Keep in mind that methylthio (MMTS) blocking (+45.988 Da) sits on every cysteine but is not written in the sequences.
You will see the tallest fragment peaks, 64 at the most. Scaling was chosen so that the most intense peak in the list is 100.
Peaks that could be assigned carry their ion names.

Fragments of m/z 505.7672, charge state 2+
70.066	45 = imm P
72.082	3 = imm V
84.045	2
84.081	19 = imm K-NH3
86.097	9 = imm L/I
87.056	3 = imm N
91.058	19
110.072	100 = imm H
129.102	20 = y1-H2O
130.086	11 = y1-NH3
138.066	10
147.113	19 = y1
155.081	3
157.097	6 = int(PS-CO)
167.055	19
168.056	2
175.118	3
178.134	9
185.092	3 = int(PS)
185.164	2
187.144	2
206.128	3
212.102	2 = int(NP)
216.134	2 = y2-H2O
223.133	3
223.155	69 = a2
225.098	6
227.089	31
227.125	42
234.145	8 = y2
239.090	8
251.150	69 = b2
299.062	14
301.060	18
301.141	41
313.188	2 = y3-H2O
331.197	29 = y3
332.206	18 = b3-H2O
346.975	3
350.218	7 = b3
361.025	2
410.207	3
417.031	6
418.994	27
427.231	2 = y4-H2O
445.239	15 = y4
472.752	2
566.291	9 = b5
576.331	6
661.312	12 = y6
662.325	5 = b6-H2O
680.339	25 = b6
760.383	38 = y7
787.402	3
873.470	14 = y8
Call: HLVTDNPSK
Estimated confidence: 99%
Other candidates: none found
Mass error: +0.6 ppm | Backbone bonds with an ion: 7 of 8 | Precursor neutral mass: 1009.520 Da | Order taken from the database: T4-D5

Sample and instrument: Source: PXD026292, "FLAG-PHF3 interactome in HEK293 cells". Sample organism: Homo sapiens. Enzymatic digestion was performed using trypsin. These are HCD spectra acquired on Q Exactive.